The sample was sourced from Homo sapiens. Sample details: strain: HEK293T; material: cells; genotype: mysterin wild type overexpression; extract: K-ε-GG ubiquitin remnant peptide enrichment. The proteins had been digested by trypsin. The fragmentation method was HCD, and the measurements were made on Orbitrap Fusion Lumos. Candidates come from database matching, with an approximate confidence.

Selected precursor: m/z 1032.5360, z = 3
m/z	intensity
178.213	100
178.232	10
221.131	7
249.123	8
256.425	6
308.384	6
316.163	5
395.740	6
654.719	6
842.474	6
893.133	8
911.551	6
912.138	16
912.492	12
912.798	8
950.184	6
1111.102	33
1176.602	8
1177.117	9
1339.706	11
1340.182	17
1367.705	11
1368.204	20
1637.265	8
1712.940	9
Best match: TFIGPGGNMPGYLRPETAQGIFLNFK(+114.04)R
Match confidence: 60%
Peak identities: 221.131 a2, 249.123 b2, 912.138 y24+++, 1111.102 y18++, 1176.602 y19++, 1340.182 b25++, 1367.705 y24++, 1368.204 y24++ isotope